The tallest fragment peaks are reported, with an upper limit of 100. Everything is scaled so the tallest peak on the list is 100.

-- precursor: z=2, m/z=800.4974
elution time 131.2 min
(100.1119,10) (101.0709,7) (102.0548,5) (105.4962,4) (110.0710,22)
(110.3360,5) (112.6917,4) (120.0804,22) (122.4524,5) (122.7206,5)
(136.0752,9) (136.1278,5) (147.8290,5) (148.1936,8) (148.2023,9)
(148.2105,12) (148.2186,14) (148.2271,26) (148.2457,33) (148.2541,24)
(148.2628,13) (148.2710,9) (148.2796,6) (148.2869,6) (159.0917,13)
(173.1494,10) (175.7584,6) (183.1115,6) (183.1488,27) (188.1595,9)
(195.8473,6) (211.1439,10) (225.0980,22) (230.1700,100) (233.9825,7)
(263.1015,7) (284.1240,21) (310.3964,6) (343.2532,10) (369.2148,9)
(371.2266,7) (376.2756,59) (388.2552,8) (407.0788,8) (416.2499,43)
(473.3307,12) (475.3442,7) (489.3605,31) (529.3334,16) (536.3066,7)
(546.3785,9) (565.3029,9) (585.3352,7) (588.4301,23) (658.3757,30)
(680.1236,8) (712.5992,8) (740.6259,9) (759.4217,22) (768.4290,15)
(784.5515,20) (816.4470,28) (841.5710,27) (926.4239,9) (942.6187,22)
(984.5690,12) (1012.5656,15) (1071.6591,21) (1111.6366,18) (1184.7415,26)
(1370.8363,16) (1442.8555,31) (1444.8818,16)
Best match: [TMT6plex]-WIETGPVVLK[TMT6plex] (confidence 99%)
Modified residues: a TMT 6/10/11-plex tag on the N-terminus and a TMT 6/10/11-plex tag on K10 | Molecular formula: C71[13C]8H128N14[15N]2O18 | Theoretical neutral mass: 1598.9802 Da | Matched intensity: 47% | Bond coverage: 8 of 9 | Protein match: Protein tyrosine kinase 7 (inactive) (PTK7, A0ABI8AJ83)
Annotated peaks:
mz,ion
376.2756,y1
489.3605,y2
588.4301,y3
784.5515,y5
841.5710,y6
942.6187,y7
1071.6591,y8
1184.7415,y9
416.2499,b1
529.3334,b2
658.3757,b3
759.4217,b4
816.4470,b5
1012.5656,b7
1111.6366,b8
388.2552,a1
984.5690,a7
102.0548,immonium E
159.0917,immonium W
230.1700,intact tag

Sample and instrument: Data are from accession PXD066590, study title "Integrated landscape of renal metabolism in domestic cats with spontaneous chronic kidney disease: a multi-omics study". This sample is of Felis catus origin. Tissue bead-beaten in RIPA, spiked with beta-lactoglobulin, reduced, alkylated, acetone precipitated, trypsin/Lys-C digested, TMT 6-plex labelled, pooled, RP and SCX cleaned; nanoLC-MS/MS on Orbitrap Fusion Lumos, three injections per TMT set. Conditions of this sample: material: kidney medulla. Proteins were cut into peptides with trypsin. Source instrument: Orbitrap Fusion Lumos.